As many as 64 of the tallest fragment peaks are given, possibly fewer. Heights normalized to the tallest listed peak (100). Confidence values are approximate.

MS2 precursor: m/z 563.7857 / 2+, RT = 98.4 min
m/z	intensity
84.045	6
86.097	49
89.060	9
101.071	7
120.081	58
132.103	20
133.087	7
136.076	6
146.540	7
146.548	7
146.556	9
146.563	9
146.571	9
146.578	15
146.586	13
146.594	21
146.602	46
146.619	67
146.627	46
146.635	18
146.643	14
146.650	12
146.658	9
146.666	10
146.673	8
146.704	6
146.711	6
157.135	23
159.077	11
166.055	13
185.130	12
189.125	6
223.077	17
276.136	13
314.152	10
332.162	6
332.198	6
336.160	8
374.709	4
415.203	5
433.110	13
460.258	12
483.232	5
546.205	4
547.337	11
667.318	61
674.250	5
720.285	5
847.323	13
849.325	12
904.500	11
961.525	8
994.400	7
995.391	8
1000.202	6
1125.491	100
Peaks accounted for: {"166.055": "y1", "223.077": "y2", "336.160": "y3", "483.232": "y4", "667.318": "y6", "185.130": "b2", "332.198": "b3", "460.258": "b4", "904.500": "b8", "961.525": "b9", "159.077": "y2-CH4SO", "157.135": "a2", "314.152": "internal PSF-H2O", "332.162": "internal PSF", "84.045": "Q-NH3 immonium", "86.097": "L/I immonium", "101.071": "Q immonium", "120.081": "F immonium"}
Match: ALFQPSFLGM[Oxidation]
Certainty: 99%
Runners-up: none
Formula: C53H79N11O14S
Precursor error: +3.5 ppm
Matched intensity: 36%
Cleavages seen: 7 of 9
Order not fixed by the main ion series: A1-L2, P5-S6

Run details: The sample was taken from Homo sapiens. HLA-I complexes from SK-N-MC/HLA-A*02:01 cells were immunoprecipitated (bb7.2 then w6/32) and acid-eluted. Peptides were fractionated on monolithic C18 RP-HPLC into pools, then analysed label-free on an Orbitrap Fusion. The sample: run type: fraction series; strain: SK-N-MC expressing HLA-A*02:01; material: cells; health: Ewing sarcoma; treatment: untreated; extract: HLA class I peptides (bb7.2 immunoprecipitation); fraction: 4. Note that the peptides were measured with no protease digestion. MS/MS acquired on Orbitrap Fusion.